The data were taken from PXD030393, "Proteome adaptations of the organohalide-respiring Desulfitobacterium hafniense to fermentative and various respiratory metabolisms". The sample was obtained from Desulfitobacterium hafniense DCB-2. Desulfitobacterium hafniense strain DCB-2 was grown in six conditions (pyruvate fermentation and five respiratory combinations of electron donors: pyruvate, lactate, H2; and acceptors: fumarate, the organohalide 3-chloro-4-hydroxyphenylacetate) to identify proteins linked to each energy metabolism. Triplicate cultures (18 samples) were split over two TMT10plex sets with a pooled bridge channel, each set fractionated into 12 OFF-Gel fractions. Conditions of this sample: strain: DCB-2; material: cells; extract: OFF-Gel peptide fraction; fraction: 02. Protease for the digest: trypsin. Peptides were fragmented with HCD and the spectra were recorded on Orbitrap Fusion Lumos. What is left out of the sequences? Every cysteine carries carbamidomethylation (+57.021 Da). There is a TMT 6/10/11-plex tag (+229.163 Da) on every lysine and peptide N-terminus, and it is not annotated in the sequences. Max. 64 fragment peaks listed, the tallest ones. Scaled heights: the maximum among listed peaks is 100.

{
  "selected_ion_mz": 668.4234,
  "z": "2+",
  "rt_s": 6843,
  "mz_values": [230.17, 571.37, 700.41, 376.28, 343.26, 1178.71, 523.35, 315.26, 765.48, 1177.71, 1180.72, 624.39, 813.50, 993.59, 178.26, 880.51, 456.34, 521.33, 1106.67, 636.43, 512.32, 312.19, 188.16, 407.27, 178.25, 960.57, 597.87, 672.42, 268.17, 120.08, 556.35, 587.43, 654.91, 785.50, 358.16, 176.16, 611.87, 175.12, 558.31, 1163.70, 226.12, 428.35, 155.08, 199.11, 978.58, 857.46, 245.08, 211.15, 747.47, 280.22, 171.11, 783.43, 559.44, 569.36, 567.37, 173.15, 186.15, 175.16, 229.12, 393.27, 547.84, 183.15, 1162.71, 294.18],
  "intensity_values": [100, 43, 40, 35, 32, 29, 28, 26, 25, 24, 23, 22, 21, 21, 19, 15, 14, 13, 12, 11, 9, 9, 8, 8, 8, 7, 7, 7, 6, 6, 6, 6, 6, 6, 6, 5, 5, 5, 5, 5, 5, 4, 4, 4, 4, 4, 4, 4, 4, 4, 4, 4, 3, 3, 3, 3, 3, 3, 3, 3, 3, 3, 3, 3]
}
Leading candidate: LLDEIFK (prob. 99%)
Matched intensity: 60%
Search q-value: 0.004
From protein: DNA mismatch repair protein MutS domain protein (Dhaf_3595, B8FQS5)
Protein positions: 512-518
Species: Desulfitobacterium hafniense
Precursor neutral mass: 1334.832 Da
Cleavage: one end was not made by the enzyme
Residues whose order the peaks leave open: none
What each peak is: 120.08 = imm. F, 229.12 = internal-LD, 230.17 = cleaved tag, 245.08 = internal-DE, 315.26 = a1, 343.26 = b1, 358.16 = internal-LDE, 376.28 = y1, 428.35 = a2, 456.34 = b2, 523.35 = y2, 571.37 = b3, 636.43 = y3, 672.42 = a4, 700.41 = b4, 747.47 = y4-H2O, 765.48 = y4, 785.50 = a5, 813.50 = b5, 880.51 = y5, 960.57 = b6, 993.59 = y6